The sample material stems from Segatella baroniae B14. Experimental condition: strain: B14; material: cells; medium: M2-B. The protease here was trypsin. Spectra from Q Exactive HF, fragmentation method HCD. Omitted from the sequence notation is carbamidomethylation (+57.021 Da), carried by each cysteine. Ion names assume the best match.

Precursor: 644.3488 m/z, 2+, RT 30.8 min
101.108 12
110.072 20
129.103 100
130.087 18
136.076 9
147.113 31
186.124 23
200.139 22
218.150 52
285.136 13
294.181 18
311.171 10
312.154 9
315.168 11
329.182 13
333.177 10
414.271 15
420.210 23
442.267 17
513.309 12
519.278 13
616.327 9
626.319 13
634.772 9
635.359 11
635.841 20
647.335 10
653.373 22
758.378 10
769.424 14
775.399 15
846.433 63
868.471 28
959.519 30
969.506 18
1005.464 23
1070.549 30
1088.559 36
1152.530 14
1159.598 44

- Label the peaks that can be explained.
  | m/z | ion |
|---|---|
| 101.108 | a1 |
| 129.103 | y1-H2O |
| 130.087 | y1-NH3 |
| 147.113 | y1 |
| 200.139 | b2 |
| 218.150 | y2 |
| 311.171 | b3-H2O |
| 312.154 | b3-NH3 |
| 315.168 | y6-H2O 2+ |
| 329.182 | b3 |
| 333.177 | y3 |
| 414.271 | a4 |
| 420.210 | y4 |
| 442.267 | b4 |
| 513.309 | b5 |
| 519.278 | y5 |
| 635.841 | prec-NH3 2+ |
| 647.335 | y6 |
| 769.424 | b7 |
| 775.399 | y7 |
| 846.433 | y8 |
| 959.519 | y9 |
| 1070.549 | b10 |
| 1088.559 | y10 |
| 1159.598 | y11 |

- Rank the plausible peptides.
  KAEIAQQVSN[Deamidated]AK (99%)

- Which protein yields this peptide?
  Immunogenic 23 kDa lipoprotein PG3 (PBR_1942, D8DWB4), residues 81 to 92.

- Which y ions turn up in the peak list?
  y1, y2, y3, y4, y5, y6, y7, y8, y9, y10 and y11.